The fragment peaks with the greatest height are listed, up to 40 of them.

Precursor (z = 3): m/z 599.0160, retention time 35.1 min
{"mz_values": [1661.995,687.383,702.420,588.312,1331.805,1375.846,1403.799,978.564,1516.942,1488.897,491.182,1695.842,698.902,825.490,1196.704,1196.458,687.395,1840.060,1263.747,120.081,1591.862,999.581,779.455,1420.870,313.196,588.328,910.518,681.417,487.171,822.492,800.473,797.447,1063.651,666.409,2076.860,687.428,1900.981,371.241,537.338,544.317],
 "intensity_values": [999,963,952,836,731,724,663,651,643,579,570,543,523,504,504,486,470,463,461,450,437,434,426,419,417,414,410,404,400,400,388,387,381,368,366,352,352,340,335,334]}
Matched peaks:
* 588.312 = y5
* 687.383 = y6 +V
* 800.473 = y7 +L
* 999.581 = y9 +AQ
* 698.902 = y12++ +QRL
* 1420.870 = b12
* 1661.995 = b14 +LQ
* 910.518 = y8-H2O
* 779.455 = b6-NH3
* 978.564 = b8-NH3
* 1403.799 = b12-NH3
* 702.420 = b12-NH3++
* 1516.942 = b13-NH3
* 822.492 = b14-H2O++
* 371.241 = a3
* 313.196 = int(VGR)
Candidates, best first:
1) [Acetyl]-SLRQRLAQLVGRLQD	almost certain, 99%
Formula: C76H135N27O23
Backbone bonds with an ion: 7 of 14
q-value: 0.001
Species: Homo sapiens
Precursor neutral mass: 1794.026 Da
Residues whose order the peaks leave open: S1-R3, Q4-L6, A7-Q8, G11-R12, L13-Q14

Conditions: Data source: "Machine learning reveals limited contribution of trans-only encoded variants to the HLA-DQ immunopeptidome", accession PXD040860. Derived from Homo sapiens. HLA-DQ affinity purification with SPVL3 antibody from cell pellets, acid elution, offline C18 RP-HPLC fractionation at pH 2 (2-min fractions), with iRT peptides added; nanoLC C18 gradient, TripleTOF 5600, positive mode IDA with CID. Recorded for this sample: run type: fraction series; strain: IHW09013; material: HLA-homozygous B lymphoblastoid cells; medium: RPMI with 15% fetal bovine serum and sodium pyruvate; extract: HLA-DQ-bound peptides (SPVL3 antibody affinity eluate); fraction: RP-HPLC fraction 26. Take into account that no protease digestion was applied to these peptides. Source instrument: TripleTOF 5600.